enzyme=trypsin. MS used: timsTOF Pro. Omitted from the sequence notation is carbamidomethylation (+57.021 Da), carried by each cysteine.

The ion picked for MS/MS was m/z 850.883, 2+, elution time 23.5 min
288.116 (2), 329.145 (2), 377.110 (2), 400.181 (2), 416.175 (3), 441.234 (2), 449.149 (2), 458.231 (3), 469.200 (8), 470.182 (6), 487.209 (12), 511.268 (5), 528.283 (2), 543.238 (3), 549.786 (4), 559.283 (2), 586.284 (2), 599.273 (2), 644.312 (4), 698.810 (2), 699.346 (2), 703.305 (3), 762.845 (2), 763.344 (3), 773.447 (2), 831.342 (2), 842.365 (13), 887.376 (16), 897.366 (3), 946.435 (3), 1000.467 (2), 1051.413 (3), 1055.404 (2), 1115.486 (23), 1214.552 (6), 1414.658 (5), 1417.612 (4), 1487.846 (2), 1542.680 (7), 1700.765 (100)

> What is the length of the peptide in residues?
A total of 15 residues.

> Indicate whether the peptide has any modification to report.
No modifications to list.

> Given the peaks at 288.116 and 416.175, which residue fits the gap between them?
gap=128.059; residue=glutamine (Q); residue mass=128.059

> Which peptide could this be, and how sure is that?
{"SAEQAVDICSEAHQR": "very high"}

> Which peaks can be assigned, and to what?
1700.77 [p] | 1115.49 [y9] | 887.38 [y7] | 842.37 [p-NH3 2+] | 487.21 [b5] | 469.20 [b5-H2O] | 1542.68 [y13] | 470.18 [b5-NH3] | 1214.55 [y10] | 511.27 [y4] | 763.34 [y13-NH3 2+] | 416.18 [b4] | 400.18 [AEQA internal] | 698.81 [y12-NH3 2+] | 329.15 [AEQ internal] | 377.11 [CSE internal] | 288.12 [b3] | 599.27 [y10-NH3 2+] | 1000.47 [y8] | 586.28 [b6] | 762.85 [y13-H2O 2+]

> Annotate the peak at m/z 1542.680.
The ion at m/z 1542.680 is y13, corresponding to the last 13 residues (EQAVDICSEAHQR), charge 1+.

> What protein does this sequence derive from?
DnaJ homolog subfamily C member 3 (LOC113105640, A0A6P6PLZ6, Carassius auratus), residues 323 to 337.

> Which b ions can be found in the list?
b3, b4, b5 and b6.